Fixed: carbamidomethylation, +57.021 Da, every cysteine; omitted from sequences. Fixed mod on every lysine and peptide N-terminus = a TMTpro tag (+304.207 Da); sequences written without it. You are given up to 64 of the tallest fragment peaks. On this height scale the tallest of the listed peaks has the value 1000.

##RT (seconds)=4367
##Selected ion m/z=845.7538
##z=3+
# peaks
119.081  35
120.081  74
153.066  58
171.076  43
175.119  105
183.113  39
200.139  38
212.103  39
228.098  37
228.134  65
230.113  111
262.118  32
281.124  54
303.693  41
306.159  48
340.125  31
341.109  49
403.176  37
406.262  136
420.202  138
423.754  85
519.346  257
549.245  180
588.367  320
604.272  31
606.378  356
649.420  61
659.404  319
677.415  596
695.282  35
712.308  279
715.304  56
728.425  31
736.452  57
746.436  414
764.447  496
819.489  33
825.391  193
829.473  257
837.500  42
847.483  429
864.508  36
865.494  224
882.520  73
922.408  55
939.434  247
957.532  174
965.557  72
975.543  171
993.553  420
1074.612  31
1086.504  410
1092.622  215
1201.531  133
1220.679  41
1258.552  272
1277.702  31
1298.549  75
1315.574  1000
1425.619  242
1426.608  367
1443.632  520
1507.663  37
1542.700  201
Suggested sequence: TISASTQVQGGDFNLYENMR
Confidence: high
Alternative assignments: none found
Chemical formula: C102[13C]7H172N28[15N]2O37S | Matched intensity: 89% | Backbone bonds with an ion: 19 of 19 | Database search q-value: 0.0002 | Source protein: Dihydropyrimidinase-related protein 5 (Dpysl5, Q9JHU0) | Organism: Rattus norvegicus | Measured neutral mass: 2534.240 Da | Order taken from the database: none
Identified fragments:
ion	m/z
y1 +R	175.119
y2 +M	306.159
y3 +N	420.202
y4 +E	549.245
y5 +Y	712.308
y6 +L	825.391
y7 +N	939.434
y8 +F	1086.504
y9 +D	1201.531
y10 +G	1258.552
y11 +G	1315.574
y12 +Q	1443.632
y13 +V	1542.700
b1 +T	406.262
b2 +I	519.346
b3 +S	606.378
b4 +A	677.415
b5 +S	764.447
b6 +T	865.494
b7 +Q	993.553
b8 +V	1092.622
b9 +Q	1220.679
b10 +G	1277.702
y3-NH3	403.176
y5-NH3	695.282
y7-NH3	922.408
y11-NH3	1298.549
y12-H2O	1425.619
y12-NH3	1426.608
b3-H2O	588.367
b4-H2O	659.404
b5-H2O	746.436
b6-H2O	847.483
b7-H2O	975.543
b8-H2O	1074.612
a4	649.420
a5	736.452
a6	837.500
a7	965.557
int. QV-CO	200.139
int. TQ-H2O	212.103
int. QV	228.134
int. TQ	230.113
int. FN	262.118
imm. F	120.081

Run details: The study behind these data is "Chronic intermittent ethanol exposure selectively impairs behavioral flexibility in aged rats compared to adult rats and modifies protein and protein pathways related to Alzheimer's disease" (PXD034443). Material from Rattus norvegicus was analysed. The sample: material: hippocampus; time: young adult (8 weeks old at start); tmt mix: ethanol gavage and water gavage rats; fraction: 22. The protease here was trypsin. Recorded on Q Exactive HF.